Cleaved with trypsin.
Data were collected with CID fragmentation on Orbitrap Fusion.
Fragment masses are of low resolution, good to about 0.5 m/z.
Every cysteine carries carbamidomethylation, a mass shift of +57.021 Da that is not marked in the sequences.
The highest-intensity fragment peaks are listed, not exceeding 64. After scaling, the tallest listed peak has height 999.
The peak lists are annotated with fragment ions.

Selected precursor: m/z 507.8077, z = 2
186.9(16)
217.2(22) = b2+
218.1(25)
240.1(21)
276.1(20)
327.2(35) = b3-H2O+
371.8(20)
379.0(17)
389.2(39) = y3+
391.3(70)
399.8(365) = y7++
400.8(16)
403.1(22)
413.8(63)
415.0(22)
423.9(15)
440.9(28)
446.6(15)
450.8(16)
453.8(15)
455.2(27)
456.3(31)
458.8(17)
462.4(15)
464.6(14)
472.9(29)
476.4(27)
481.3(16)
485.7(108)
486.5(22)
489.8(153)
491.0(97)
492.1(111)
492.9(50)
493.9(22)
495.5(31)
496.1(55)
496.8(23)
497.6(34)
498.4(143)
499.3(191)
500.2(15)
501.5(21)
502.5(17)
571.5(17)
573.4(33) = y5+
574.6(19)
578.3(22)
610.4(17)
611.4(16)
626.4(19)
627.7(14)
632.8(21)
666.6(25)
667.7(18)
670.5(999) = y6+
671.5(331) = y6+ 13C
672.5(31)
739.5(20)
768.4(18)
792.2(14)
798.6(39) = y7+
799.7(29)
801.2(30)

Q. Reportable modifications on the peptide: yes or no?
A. No modification to report.

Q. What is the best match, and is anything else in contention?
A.
1. SEKPALLTR (secure)